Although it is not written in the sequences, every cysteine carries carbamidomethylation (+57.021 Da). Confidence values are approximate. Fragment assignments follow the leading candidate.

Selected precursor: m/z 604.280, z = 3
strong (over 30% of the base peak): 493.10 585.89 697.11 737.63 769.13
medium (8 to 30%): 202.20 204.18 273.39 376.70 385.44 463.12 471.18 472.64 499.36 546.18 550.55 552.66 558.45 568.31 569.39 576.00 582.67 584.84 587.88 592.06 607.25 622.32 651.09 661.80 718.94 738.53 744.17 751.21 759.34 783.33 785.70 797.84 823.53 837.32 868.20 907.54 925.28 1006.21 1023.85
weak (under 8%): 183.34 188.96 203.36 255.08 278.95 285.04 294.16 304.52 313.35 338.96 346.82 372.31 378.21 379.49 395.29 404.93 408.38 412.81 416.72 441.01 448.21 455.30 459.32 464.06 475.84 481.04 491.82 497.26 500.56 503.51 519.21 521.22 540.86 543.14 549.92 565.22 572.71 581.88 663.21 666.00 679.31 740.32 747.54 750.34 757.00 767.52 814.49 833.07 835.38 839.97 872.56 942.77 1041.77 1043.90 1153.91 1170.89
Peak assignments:
* 294.16 = y2 +M[+15.9949]K
* 493.10 = y4 +QA
* 622.32 = y5 +E
* 769.13 = y6 +F
* 385.44 = y6(2+)
* 868.20 = y7 +V
* 499.36 = y8(2+) +E
* 661.80 = y11(2+) +DPL
* 718.94 = y12(2+) +N
* 747.54 = y13(2+) +G
* 797.84 = y14(2+) +T
* 814.49 = b8
* 472.64 = b9(2+) +E
* 759.34 = b14(2+)
* 471.18 = b5-H2O
Likeliest peptide: ESTGNDPLEVFEQAM[+15.9949]K
Estimated probability: 99%
Modifications: oxidation on M15 | Matched intensity: 20% | Protein match: Small ribosomal subunit protein uS7 (rpsG, A0A2T5IPA7) | Position in protein: 52-67 | Species: Trichococcus patagoniensis | Measured neutral mass: 1809.818 Da | Order not fixed by the main ion series: E1-S2, D6-L8, Q13-A14, M15-K16

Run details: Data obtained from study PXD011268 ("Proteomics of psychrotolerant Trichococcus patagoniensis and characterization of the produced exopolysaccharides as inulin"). Taxon: Trichococcus patagoniensis. Digestion: trypsin. Measured on LTQ Orbitrap (CID). Expect fragment mass errors of up to 0.5 m/z.